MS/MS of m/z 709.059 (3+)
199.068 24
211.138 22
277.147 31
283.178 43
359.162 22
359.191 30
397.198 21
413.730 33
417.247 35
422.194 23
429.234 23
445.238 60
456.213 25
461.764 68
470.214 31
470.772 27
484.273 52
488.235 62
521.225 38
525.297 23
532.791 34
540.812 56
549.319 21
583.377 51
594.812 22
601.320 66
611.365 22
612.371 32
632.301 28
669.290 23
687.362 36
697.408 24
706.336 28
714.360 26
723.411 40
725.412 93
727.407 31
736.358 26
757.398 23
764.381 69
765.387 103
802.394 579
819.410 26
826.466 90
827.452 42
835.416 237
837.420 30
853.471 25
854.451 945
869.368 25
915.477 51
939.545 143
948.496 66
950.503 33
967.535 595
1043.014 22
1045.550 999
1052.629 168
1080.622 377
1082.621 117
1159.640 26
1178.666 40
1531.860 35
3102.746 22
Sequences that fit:
#1 MLRPLNELLPLAYIEDPK, confident, 99%
Chemical formula: C98H161N23O27S; Theoretical neutral mass: 2124.1653 Da; Intensity explained: 65%; Backbone bonds with an ion: 11 of 17; Protein: Murinoglobulin-1 (Mug1, P28665); Position in protein: 154-171; Neutral mass: 2124.155 Da
Fragment matches: 359.191 -> y3+; 488.235 -> y4+; 601.320 -> y5+; 764.381 -> y6+; 835.416 -> y7+; 948.496 -> y8+; 1045.550 -> y9+; 611.365 -> b5+; 725.412 -> b6+; 854.451 -> b7+; 967.535 -> b8+; 484.273 -> b8++; 1080.622 -> b9+; 540.812 -> b9++; 837.420 -> b7-NH3+; 950.503 -> b8-NH3+; 939.545 -> a8+; 1052.629 -> a9+; 521.225 -> int. YIED

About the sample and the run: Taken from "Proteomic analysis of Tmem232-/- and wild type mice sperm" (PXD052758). Species of origin: Mus musculus. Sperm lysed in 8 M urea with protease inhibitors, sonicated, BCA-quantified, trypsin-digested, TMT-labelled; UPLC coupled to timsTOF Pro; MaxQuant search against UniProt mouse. Sample details: material: sperm from caudal epididymis; time: 8 weeks old; multiplexed genotypes: Tmem232 knockout and wild type. Proteolytic enzyme: trypsin. The data come from timsTOF Pro. Fragment m/z values are singly charged equivalents where a charge could be assigned, and as recorded otherwise.